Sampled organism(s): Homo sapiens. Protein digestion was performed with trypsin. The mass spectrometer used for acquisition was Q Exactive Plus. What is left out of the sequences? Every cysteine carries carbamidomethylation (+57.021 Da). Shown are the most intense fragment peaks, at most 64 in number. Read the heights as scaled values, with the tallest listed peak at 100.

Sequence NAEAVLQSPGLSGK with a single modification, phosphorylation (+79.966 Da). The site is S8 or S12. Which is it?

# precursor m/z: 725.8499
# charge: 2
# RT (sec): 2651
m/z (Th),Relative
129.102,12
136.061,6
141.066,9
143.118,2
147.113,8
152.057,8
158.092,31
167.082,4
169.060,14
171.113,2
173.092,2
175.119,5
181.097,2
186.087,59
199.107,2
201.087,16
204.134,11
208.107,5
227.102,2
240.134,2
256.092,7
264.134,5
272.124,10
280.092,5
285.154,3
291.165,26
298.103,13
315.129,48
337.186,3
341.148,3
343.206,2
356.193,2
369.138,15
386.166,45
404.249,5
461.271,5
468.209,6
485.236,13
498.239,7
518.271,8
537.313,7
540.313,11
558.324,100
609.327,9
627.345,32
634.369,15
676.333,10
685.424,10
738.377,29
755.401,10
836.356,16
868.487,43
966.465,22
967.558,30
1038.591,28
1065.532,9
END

The modification is assigned to S8: NAEAVLQS[Phospho]PGLSGK. Localization to S8 is in line with y3 at 291.165, y5 at 461.271 and y6 at 558.324; localization to S12 is not.

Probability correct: 99%
Identified fragments: y1-H2O at 129.102 | int. AV-CO at 143.118 | y1 at 147.113 | a2 at 158.092 | b2-NH3 at 169.060 | int. AV at 171.113 | int. AE-CO at 173.092 | b2 at 186.087 | int. AE at 201.087 | y2 at 204.134 | int. AEA at 272.124 | y3 at 291.165 | b3-NH3 at 298.103 | b3 at 315.129 | b4-NH3 at 369.138 | b4 at 386.166 | y4 at 404.249 | y5 at 461.271 | b5-NH3 at 468.209 | b5 at 485.236 | y6-H2O at 540.313 | y6 at 558.324 | y7-H3PO4 at 627.345 | y8-H3PO4 at 755.401 | y8-NH3 at 836.356 | y9-H3PO4 at 868.487 | y9 at 966.465 | y10-H3PO4 at 967.558 | y11-H3PO4 at 1038.591 | y10 at 1065.532